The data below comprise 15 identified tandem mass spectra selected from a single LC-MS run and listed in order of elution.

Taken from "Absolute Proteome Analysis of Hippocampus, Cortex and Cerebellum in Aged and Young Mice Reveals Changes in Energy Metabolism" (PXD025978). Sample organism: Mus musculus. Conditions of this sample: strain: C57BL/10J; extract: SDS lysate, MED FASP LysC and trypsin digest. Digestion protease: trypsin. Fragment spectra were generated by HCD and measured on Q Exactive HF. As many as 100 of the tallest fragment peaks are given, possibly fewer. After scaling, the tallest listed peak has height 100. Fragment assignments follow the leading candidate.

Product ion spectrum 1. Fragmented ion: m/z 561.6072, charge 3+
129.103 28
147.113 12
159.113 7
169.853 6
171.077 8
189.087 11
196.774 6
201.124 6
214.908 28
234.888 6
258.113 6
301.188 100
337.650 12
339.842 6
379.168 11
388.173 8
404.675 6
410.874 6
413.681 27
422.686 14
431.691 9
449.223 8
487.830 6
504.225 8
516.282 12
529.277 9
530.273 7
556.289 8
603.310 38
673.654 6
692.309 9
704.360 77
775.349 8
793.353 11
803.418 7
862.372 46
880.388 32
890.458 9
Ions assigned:
147.113  y1
301.188  y3
516.282  y5
603.310  y6
704.360  y7
803.418  y8
890.458  y9
504.225  b4
692.309  b6
793.353  b7
880.388  b8
129.103  y1-18
337.650  b6-18^2+
775.349  b7-18
388.173  b7-18^2+
862.372  b8-18
431.691  b8-18^2+
171.077  int ST-18
189.087  int ST
201.124  int VT
Sequence: ERAM[+15.9949]STTSVTSSQPGK
Estimated probability: 0.99
Competing matches: none close
Source protein: Drebrin-like protein (Dbnl, Q62418)

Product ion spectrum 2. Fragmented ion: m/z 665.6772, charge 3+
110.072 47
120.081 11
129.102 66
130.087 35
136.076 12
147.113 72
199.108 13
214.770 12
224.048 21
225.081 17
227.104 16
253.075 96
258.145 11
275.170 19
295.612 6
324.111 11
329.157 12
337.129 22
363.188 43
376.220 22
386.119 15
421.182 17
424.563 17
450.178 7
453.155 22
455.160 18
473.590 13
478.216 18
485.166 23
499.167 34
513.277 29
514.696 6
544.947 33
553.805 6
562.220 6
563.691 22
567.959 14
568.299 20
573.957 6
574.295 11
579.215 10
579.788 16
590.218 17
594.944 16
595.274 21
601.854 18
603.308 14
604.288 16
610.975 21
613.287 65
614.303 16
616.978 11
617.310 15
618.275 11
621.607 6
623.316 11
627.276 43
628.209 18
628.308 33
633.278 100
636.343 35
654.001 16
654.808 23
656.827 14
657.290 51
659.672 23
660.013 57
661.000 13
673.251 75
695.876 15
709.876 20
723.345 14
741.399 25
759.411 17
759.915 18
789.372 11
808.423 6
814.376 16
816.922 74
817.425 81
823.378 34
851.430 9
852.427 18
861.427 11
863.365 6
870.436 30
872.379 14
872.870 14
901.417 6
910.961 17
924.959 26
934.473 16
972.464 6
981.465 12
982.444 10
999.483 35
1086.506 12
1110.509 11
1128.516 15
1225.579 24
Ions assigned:
147.113  y1
363.188  y3
478.216  y4
329.157  b3
636.343  b12^2+
709.876  b13^2+
759.411  b14^2+
816.922  b15^2+
924.959  b17^2+
129.102  y1-18
130.087  y1-17
258.145  y2-18
851.430  b16-18^2+
659.672  p-18^3+
110.072  imm. H
120.081  imm. F
759.915  b14^2+ 13C
817.425  b15^2+ 13C
Sequence: GRDVHRAGIATHFVDSEK
Estimated probability: 0.90
Competing matches: none close
Source protein: 3-hydroxyisobutyryl-CoA hydrolase, mitochondrial (Hibch, Q8QZS1)

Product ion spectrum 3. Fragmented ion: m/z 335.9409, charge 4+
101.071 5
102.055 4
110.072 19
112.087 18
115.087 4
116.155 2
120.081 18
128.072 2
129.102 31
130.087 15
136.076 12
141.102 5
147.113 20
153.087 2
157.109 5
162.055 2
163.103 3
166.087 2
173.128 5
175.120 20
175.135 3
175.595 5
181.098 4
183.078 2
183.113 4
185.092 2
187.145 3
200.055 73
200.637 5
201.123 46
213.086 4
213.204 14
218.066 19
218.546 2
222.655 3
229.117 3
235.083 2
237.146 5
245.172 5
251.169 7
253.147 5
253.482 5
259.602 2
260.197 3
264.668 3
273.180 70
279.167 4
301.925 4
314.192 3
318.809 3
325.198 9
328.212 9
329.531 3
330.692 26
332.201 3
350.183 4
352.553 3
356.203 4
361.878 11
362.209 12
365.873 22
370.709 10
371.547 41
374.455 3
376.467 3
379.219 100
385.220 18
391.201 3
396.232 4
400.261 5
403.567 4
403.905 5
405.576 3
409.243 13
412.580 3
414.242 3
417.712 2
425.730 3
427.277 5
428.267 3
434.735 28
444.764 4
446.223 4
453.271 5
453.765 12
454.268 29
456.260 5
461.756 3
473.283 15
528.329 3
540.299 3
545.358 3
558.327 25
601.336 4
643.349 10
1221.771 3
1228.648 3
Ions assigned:
175.120  y1
222.655  y3^2+
545.358  y4
273.180  y4^2+
330.692  y5^2+
379.219  y6^2+
253.147  y6^3+
371.547  y9^3+
409.243  y10^3+
229.117  b2
385.220  b3
456.260  b4
157.109  y1-18
314.192  y2-17
427.277  y3-17
528.329  y4-17
264.668  y4-17^2+
643.349  y5-17
370.709  y6-17^2+
434.735  y7-17^2+
201.123  a2
185.092  int PD-28
213.086  int PD
356.203  int RAQ
101.071  imm. Q
112.087  imm. R-17
Sequence: DLRAQPDTLRR
Estimated probability: 0.99
Competing matches: none close
Source protein: Rho-related GTP-binding protein RhoG (Rhog, P84096)

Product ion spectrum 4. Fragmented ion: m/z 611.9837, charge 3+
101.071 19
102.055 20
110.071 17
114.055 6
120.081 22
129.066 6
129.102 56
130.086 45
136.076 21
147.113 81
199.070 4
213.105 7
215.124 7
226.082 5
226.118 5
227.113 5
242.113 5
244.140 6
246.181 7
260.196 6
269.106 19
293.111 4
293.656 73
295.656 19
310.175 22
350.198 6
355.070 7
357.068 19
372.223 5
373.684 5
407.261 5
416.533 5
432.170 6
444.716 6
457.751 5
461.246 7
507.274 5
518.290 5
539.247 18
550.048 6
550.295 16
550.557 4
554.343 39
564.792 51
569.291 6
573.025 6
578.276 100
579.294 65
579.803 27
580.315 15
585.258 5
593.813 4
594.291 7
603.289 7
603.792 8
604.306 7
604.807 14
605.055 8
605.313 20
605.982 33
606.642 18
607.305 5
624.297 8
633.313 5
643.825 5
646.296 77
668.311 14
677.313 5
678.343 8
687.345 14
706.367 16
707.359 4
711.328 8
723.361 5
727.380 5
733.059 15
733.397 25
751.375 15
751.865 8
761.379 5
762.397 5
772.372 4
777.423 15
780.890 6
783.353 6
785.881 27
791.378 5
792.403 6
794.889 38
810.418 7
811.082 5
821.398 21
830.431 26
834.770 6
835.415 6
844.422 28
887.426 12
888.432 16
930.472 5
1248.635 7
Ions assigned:
147.113  y1
246.181  y2
706.367  y8
821.398  y9
1248.635  y14
761.379  y17^2+
293.656  b5^2+
350.198  b6^2+
457.751  b9^2+
507.274  b10^2+
564.792  b11^2+
643.825  b13^2+
687.345  b14^2+
751.375  b16^2+
794.889  b17^2+
844.422  b18^2+
129.102  y1-18
130.086  y1-17
372.223  y4-18
830.431  y18-18^2+
810.418  b8-17
678.343  b14-18^2+
785.881  b17-18^2+
835.415  b18-18^2+
605.982  p-18^3+
Sequence: RRASDLAGSVDTGSAGSVK
Estimated probability: 0.99
Competing matches: none close
Source protein: Caskin-1 (Caskin1, Q6P9K8)

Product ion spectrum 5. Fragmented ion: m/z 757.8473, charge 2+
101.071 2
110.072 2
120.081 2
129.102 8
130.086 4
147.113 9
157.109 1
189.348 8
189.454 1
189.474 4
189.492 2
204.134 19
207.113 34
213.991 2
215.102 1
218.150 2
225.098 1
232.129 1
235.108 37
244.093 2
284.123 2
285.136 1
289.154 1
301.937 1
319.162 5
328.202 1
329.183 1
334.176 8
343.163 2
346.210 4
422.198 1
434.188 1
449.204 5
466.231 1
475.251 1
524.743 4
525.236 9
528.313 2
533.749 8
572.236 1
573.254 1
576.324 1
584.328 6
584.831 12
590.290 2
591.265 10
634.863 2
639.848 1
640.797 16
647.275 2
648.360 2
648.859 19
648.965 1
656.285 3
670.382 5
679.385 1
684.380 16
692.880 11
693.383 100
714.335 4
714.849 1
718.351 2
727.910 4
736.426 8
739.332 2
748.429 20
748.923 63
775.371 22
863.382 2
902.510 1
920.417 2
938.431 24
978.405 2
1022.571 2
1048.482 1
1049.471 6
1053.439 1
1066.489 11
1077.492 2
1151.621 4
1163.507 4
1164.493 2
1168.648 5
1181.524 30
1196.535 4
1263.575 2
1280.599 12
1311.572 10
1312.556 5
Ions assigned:
147.113  y1
204.134  y2
319.162  y3
434.188  y4
590.290  y5
718.351  y6
775.371  y7
938.431  y8
1066.489  y9
533.749  y9^2+
1181.524  y10
591.265  y10^2+
1280.599  y11
640.797  y11^2+
714.335  y12^2+
235.108  b2
334.176  b3
449.204  b4
1196.535  b10
1311.572  b11
656.285  b11^2+
129.102  y1-18
130.086  y1-17
920.417  y8-18
1048.482  y9-18
1049.471  y9-17
524.743  y9-18^2+
525.236  y9-17^2+
1163.507  y10-18
1164.493  y10-17
1263.575  y11-17
647.275  b11-18^2+
207.113  a2
215.102  int VD
244.093  int DQ
343.163  int VDQ
101.071  imm. Q
120.081  imm. F
Sequence: SFVDQYGQRDDGK
Estimated probability: 0.99
Competing matches: none close
Source protein: Calbindin (Calb1, P12658)

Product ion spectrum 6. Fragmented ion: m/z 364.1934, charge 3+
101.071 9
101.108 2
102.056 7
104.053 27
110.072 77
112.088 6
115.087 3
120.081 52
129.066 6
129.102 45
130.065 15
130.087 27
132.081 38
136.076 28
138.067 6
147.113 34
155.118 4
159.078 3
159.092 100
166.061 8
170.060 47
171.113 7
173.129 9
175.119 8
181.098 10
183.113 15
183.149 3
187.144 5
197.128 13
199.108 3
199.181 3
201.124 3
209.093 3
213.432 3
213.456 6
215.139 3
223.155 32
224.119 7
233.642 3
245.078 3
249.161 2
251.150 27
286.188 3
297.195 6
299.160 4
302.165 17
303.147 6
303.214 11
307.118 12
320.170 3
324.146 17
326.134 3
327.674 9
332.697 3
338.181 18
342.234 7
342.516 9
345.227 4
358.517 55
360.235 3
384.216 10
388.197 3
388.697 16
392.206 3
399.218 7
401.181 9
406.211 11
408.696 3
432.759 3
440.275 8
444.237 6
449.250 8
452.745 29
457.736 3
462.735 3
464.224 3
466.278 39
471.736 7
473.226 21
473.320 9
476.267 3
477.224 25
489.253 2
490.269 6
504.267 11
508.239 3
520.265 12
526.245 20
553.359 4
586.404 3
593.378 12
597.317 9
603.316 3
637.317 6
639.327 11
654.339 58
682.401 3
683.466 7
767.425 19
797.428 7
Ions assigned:
147.113  y1
303.214  y2
466.278  y3
233.642  y3^2+
597.317  y4
299.160  y4^2+
654.339  y5
327.674  y5^2+
767.425  y6
384.216  y6^2+
452.745  y7^2+
302.165  y7^3+
324.146  b2
129.102  y1-18
130.087  y1-17
286.188  y2-17
449.250  y3-17
637.317  y5-17
358.517  p-17^3+
171.113  int LG
223.155  int HL-28
251.150  int HL
320.170  int YR
101.108  imm. K
104.053  imm. M
110.072  imm. H
112.088  imm. R-17
136.076  imm. Y
159.092  imm. W
Sequence: WHLGMYRK
Estimated probability: 0.99
Competing matches: none close
Source protein: Arylsulfatase B (Arsb, P50429)

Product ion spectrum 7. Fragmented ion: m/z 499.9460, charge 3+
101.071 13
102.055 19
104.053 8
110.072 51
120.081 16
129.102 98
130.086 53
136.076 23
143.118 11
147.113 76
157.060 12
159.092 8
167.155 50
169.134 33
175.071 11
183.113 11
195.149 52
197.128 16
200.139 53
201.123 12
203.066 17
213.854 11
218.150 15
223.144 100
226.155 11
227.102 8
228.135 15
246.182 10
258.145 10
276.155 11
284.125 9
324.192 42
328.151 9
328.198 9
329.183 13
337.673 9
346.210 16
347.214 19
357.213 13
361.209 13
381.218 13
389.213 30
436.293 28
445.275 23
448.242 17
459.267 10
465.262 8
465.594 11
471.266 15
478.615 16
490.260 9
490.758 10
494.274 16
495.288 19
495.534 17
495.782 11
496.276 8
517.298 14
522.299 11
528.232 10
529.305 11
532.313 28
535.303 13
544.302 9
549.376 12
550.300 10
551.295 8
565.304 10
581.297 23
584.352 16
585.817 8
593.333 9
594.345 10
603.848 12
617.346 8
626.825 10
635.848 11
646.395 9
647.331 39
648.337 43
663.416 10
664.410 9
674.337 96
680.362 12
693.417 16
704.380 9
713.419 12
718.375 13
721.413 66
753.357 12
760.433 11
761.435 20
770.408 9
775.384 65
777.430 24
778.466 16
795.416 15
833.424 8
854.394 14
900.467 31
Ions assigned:
147.113  y1
246.182  y2
581.297  y5
680.362  y6
777.430  y7
389.213  y7^2+
635.848  y11^2+
228.135  b2
471.266  b4
584.352  b5
721.413  b6
361.209  b6^2+
459.267  b8^2+
626.825  b11^2+
129.102  y1-18
130.086  y1-17
517.298  y5-64
713.419  y7-64
357.213  y7-64^2+
603.848  y11-64^2+
704.380  b6-17
544.302  b10-18^2+
200.139  a2
693.417  a6
478.615  p-64^3+
104.053  imm. M
110.072  imm. H
Sequence: NLSRIHPVSTM[+15.9949]VK
Estimated probability: 0.99
Competing matches: none close
Source protein: L-lactate dehydrogenase B chain (Ldhb, P16125)

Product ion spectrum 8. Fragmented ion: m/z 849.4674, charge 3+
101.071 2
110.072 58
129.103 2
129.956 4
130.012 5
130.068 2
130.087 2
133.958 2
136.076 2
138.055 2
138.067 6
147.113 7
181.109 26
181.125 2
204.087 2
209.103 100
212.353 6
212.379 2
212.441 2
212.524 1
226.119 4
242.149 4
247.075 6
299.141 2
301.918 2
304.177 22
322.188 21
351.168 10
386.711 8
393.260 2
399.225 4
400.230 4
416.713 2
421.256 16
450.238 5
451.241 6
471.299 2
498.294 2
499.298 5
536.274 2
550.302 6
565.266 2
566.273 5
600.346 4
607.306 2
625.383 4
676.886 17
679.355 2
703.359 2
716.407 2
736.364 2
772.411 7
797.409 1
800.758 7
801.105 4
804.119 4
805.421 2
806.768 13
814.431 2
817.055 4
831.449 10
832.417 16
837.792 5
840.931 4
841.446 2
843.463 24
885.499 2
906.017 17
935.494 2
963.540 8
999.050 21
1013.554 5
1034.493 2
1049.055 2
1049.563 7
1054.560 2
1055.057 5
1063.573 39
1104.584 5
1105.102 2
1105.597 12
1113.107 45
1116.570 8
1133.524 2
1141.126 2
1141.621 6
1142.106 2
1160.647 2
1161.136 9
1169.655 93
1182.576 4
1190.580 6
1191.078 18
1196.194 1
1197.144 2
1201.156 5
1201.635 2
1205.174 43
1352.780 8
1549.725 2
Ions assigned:
147.113  y1
906.017  y17^2+
963.540  y18^2+
999.050  y19^2+
1063.573  y20^2+
1113.107  y21^2+
1169.655  y22^2+
1205.174  y23^2+
209.103  b2
322.188  b3
421.256  b4
550.302  b5
736.364  b7
129.103  y1-18
130.087  y1-17
1054.560  y20-18^2+
1055.057  y20-17^2+
1104.584  y21-17^2+
1160.647  y22-18^2+
1161.136  y22-17^2+
304.177  b3-18
831.449  b8-18
1013.554  b19-17^2+
1049.055  b20-17^2+
181.109  a2
393.260  a4
843.463  p-18^3+
242.149  int IQ
101.071  imm. Q
110.072  imm. H
Sequence: HALVEADIAIQAERVRGVNASAQK
Estimated probability: 0.90
Competing matches: none close
Source protein: Spectrin beta chain, non-erythrocytic 1 (Sptbn1, Q62261)

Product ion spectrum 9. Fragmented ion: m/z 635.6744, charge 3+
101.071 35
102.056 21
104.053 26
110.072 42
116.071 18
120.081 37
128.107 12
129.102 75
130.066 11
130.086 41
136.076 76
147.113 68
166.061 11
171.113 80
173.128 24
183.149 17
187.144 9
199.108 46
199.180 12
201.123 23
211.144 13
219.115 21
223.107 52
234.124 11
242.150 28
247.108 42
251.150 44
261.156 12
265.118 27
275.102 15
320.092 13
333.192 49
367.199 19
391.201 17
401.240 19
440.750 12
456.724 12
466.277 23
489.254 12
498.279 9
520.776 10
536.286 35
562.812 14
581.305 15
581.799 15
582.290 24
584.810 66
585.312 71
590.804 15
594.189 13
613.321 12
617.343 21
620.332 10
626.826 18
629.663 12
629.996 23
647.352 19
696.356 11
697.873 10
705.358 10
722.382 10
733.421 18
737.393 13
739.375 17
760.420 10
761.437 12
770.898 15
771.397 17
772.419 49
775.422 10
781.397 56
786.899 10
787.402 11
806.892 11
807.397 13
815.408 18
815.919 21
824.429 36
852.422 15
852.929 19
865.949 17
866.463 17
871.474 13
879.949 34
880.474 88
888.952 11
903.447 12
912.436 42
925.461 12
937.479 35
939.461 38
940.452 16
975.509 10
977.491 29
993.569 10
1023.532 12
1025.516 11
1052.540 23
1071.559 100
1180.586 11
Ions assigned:
147.113  y1
620.332  y5
733.421  y6
880.474  y7
440.750  y7^2+
993.569  y8
562.812  y9^2+
498.279  b4
781.397  b7
391.201  b7^2+
912.436  b8
456.724  b8^2+
1025.516  b9
879.949  b15^2+
129.102  y1-18
130.086  y1-17
130.066  y2-17^2+
629.663  p-18^3+
629.996  p-17^3+
101.071  imm. Q
102.056  imm. E
104.053  imm. M
120.081  imm. F
Sequence: NQRVPADMIFLRTSEK
Estimated probability: 0.90
Competing matches: none close
Source protein: Probable phospholipid-transporting ATPase IIA (Atp9a, O70228)

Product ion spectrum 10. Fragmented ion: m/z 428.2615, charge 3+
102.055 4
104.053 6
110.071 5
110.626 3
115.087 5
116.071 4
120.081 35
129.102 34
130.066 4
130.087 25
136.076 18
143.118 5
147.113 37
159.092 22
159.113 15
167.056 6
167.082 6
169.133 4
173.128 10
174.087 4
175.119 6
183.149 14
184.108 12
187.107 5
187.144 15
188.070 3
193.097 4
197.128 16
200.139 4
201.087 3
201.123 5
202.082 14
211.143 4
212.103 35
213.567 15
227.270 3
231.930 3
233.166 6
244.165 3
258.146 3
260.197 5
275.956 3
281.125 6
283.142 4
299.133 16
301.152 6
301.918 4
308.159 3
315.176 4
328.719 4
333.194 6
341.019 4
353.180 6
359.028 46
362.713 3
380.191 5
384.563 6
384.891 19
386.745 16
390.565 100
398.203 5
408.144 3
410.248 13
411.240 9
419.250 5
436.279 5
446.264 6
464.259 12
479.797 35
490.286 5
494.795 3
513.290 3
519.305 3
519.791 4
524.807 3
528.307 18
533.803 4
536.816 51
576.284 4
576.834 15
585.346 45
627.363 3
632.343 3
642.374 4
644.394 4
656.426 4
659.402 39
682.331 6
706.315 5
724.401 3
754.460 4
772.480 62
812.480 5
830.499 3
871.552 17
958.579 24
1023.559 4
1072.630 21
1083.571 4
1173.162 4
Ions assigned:
147.113  y1
333.194  y2
659.402  y5
772.480  y6
386.745  y6^2+
871.552  y7
436.279  y7^2+
958.579  y8
479.797  y8^2+
1072.630  y9
536.816  y9^2+
585.346  y10^2+
390.565  y10^3+
211.143  b2
419.250  b8^2+
129.102  y1-18
130.087  y1-17
642.374  y5-17
528.307  y9-17^2+
576.834  y10-17^2+
308.159  b3-17
410.248  b8-18^2+
183.149  a2
159.113  int SV-28
174.087  int NS-28
184.108  int PN-28
187.107  int SV
202.082  int NS
212.103  int PN
281.125  int PNS-18
283.142  int NSV-18
299.133  int PNS
301.152  int NSV
398.203  int PNSV
513.290  int GRIW
159.092  imm. W
Sequence: LPNSVLGRIWK
Estimated probability: 0.99
Competing matches: none close
Source protein: EH domain-containing protein 2 (Ehd2, Q8BH64)

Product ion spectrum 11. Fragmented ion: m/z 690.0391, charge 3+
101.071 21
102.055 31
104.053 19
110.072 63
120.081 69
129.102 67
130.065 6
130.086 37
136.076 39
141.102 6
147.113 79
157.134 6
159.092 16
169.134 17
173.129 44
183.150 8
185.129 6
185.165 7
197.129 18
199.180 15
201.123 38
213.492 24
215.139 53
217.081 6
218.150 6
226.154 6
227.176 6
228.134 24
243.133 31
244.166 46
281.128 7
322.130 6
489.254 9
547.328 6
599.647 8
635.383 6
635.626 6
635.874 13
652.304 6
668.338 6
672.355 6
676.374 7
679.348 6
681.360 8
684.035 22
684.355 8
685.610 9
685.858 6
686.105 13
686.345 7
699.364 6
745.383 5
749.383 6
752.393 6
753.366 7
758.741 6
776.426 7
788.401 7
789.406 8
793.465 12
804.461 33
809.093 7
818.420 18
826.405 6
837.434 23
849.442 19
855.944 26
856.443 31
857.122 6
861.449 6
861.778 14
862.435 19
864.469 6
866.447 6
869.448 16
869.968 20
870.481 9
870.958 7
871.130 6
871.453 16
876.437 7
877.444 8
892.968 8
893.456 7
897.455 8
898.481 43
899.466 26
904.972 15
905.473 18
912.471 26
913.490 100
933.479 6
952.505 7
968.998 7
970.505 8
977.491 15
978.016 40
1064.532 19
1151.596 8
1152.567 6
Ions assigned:
147.113  y1
793.465  y6
804.461  y14^2+
869.968  y15^2+
913.490  y16^2+
978.016  y17^2+
243.133  b2
977.491  b9
489.254  b9^2+
837.434  b15^2+
129.102  y1-18
130.086  y1-17
776.426  y6-17
861.449  y15-17^2+
904.972  y16-17^2+
968.998  y17-18^2+
685.858  b13-18^2+
686.345  b13-17^2+
952.505  b17-18^2+
215.139  a2
684.035  p-18^3+
684.355  p-17^3+
101.071  imm. Q
102.055  imm. E
104.053  imm. M
120.081  imm. F
905.473  y16-17^2+ 13C
Sequence: LESMGFRVGQGLIERFTK
Estimated probability: 0.90
Competing matches: none close
Source protein: Trafficking protein particle complex subunit 6B (Trappc6b, Q9D289)

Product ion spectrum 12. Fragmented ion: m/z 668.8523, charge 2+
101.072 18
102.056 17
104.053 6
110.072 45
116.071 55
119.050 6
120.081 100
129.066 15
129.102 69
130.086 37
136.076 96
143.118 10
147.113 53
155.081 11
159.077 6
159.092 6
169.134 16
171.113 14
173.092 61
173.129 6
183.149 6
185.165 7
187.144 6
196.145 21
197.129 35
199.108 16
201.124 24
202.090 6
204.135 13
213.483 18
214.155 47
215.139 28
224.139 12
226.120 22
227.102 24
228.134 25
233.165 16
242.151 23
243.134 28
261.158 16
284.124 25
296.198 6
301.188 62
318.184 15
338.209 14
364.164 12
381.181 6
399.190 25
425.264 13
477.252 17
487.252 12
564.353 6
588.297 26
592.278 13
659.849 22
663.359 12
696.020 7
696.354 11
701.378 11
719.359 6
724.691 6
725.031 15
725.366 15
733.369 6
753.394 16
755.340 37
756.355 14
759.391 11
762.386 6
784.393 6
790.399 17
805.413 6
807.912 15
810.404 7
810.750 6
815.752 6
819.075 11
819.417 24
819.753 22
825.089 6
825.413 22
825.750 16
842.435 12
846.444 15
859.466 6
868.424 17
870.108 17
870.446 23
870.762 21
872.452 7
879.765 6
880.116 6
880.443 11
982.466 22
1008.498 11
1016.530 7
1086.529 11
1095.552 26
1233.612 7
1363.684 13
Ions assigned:
147.113  y1
261.158  y2
364.164  y3
477.252  y4
592.278  y5
755.340  y6
868.424  y7
982.466  y8
1095.552  y9
242.151  b2
129.102  y1-18
130.086  y1-17
224.139  b2-18
338.209  b3-17
564.353  b5-18
842.435  b7-18
101.072  a1
214.155  a2
659.849  p-18^2+
136.076  imm. Y
Sequence: QILNIYDLCNK
Estimated probability: 0.99
Competing matches: none close
Source protein: Vacuolar protein sorting-associated protein 11 homolog (Vps11, Q91W86)

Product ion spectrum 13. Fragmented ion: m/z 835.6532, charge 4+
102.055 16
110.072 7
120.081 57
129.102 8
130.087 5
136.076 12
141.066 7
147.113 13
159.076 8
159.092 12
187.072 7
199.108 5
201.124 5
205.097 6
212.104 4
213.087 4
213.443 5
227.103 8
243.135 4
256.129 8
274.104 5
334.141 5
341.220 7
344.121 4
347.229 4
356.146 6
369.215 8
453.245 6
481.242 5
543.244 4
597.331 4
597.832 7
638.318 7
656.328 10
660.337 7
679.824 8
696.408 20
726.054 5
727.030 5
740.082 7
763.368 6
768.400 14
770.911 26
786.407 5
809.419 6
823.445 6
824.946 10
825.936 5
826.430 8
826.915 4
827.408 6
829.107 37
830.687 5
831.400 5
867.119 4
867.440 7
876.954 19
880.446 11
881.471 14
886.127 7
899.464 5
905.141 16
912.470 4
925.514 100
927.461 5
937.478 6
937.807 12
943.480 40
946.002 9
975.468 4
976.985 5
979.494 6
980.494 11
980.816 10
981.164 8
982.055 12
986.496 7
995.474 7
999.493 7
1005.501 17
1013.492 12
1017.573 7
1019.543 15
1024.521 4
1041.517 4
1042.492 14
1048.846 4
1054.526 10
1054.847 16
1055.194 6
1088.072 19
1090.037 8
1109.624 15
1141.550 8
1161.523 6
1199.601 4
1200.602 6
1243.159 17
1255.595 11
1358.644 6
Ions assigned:
147.113  y1
660.337  y5
770.911  y13^2+
876.954  y15^2+
912.470  y16^2+
976.985  y17^2+
1041.517  y18^2+
1090.037  y19^2+
727.030  y19^3+
827.408  y21^3+
763.368  b7
1161.523  b10
129.102  y1-18
130.087  y1-17
212.104  b3-18
831.400  p-17^4+
102.055  imm. E
136.076  imm. Y
159.092  imm. W
Sequence: ATGYQELPDWPEEAPDPSVRNVEVPEWTK
Estimated probability: 0.90
Competing matches: none close
Source protein: AP-3 complex subunit beta-2 (Ap3b2, Q9JME5)

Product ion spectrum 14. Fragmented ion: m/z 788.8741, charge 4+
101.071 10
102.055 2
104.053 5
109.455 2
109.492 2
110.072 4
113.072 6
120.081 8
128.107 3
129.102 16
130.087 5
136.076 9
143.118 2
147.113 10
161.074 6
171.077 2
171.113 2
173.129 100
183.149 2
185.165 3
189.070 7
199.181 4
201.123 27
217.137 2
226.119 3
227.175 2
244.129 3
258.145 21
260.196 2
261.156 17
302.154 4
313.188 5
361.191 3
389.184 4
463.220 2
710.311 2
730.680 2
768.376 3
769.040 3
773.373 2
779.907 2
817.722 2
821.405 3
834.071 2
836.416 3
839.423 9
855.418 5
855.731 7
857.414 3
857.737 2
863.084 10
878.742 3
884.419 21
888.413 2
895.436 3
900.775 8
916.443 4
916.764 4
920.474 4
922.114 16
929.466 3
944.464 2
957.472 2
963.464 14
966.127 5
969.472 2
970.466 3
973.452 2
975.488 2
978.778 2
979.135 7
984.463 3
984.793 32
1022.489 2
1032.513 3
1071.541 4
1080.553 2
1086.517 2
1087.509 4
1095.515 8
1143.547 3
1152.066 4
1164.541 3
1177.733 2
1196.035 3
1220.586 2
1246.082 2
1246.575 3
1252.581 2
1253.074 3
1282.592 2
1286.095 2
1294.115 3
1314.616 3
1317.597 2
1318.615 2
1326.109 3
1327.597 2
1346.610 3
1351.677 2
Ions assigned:
147.113  y1
261.156  y2
463.220  y4
839.423  y15^2+
1095.515  y19^2+
730.680  y19^3+
1152.066  y20^2+
768.376  y20^3+
1282.592  y22^2+
1326.109  y23^2+
884.419  y23^3+
922.114  y24^3+
984.793  y26^3+
201.123  b2
258.145  b3
389.184  b4
963.464  b9
1246.082  b22^2+
129.102  y1-18
130.087  y1-17
244.129  y2-17
888.413  y16-17^2+
969.472  y17-18^2+
1086.517  y19-18^2+
1143.547  y20-17^2+
1294.115  y23-64^2+
1317.597  y23-17^2+
1022.489  b18-17^2+
173.129  a2
361.191  a4
143.118  int AV-28
161.074  int GM-28
171.113  int AV
189.070  int GM
302.154  int GML
101.071  imm. Q
102.055  imm. E
104.053  imm. M
120.081  imm. F
136.076  imm. Y
1246.575  b22^2+ 13C
Sequence: TVGMLSNM[+15.9949]ISFYDMARRAVETTAQSDNK
Estimated probability: 0.90
Competing matches: none close
Source protein: V-type proton ATPase catalytic subunit A (Atp6v1a, P50516)

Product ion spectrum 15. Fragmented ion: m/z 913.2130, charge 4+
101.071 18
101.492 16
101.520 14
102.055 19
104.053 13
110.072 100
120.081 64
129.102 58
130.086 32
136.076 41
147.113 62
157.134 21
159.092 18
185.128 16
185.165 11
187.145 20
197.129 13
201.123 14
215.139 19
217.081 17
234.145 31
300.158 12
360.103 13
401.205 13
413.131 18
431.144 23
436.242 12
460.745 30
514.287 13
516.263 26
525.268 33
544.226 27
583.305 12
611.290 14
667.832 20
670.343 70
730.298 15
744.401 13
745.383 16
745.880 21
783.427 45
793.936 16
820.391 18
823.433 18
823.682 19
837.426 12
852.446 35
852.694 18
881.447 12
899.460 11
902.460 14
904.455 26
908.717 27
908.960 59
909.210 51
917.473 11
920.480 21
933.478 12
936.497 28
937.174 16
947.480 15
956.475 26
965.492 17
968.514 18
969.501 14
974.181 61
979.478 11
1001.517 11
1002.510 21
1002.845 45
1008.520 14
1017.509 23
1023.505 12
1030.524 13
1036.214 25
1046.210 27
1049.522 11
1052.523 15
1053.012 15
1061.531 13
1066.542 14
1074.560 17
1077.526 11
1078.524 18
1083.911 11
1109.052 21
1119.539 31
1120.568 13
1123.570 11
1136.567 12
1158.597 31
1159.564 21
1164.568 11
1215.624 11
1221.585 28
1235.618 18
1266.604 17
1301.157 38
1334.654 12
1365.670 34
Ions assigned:
147.113  y1
234.145  y2
436.242  y4
583.305  y5
670.343  y6
783.427  y7
920.480  y8
460.745  y8^2+
1049.522  y9
525.268  y9^2+
1164.568  y10
1221.585  y11
611.290  y11^2+
1334.654  y12
667.832  y12^2+
1023.505  y18^2+
974.181  y26^3+
1036.214  y27^3+
823.433  y29^4+
360.103  b3
431.144  b4
544.226  b5
730.298  b6
1052.523  b18^2+
1109.052  b19^2+
1158.597  b20^2+
1301.157  b23^2+
1365.670  b24^2+
956.475  b25^3+
129.102  y1-18
130.086  y1-17
159.092  y3-18^2+
902.460  y8-18
516.263  y9-18^2+
413.131  b4-18
979.478  b17-17^2+
102.055  a1
217.081  a2
908.717  p-18^4+
908.960  p-17^4+
157.134  int AL-28
185.128  int AL
201.123  int IS
300.158  int DAL
101.071  imm. Q
110.072  imm. H
120.081  imm. F
823.682  y29^4+ 13C
909.210  p-17^4+ 13C
Sequence: EDDALWPPPDRVGRQELEIVIGDEHISFTTSK
Estimated probability: 0.99
Competing matches: none close